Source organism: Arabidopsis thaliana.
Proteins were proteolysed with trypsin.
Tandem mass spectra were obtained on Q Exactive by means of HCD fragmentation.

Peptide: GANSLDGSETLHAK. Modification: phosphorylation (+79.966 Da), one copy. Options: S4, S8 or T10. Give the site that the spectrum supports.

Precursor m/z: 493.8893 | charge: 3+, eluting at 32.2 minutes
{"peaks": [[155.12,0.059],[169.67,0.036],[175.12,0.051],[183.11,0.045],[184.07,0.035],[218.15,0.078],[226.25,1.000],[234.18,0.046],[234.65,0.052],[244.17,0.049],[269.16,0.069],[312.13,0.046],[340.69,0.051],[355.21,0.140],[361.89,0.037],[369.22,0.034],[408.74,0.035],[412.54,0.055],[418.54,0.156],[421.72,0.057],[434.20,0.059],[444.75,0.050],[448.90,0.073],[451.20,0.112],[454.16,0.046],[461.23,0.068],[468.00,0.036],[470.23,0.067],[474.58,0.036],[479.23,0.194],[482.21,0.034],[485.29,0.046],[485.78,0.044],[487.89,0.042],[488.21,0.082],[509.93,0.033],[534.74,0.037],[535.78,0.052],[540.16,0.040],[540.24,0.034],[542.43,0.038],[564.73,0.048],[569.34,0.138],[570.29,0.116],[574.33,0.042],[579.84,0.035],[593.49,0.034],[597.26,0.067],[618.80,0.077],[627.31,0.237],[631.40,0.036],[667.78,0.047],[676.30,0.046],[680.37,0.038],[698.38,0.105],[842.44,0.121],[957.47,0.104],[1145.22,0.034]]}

The modification is placed on S4, which gives GANS(ph)LDGSETLHAK. y9++ at 479.23, y8+ at 842.44 and y9+ at 957.47 can be matched with the modification on S4, but not with it on S8. S4 accounts for y9++ at 479.23, y5+ at 569.34 and y8+ at 842.44, which T10 cannot do.

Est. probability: 0.99
Assigned peaks:
y2+ 218.15
y4++ 234.65
b4-H3PO4+ 312.13
y6-H2O++ 340.69
y3+ 355.21
y8++ 421.72
y12+++ 451.20
precursor-H3PO4+++ 461.23
y9-H2O++ 470.23
y9++ 479.23
precursor-H2O+++ 487.89
precursor-NH3+++ 488.21
y10++ 535.78
b6-H3PO4+ 540.24
y5+ 569.34
y11-H3PO4++ 570.29
b7-H3PO4+ 597.26
y12-H3PO4++ 627.31
y12-NH3++ 667.78
y12++ 676.30
y6-H2O+ 680.37
y6+ 698.38
y8+ 842.44
y9+ 957.47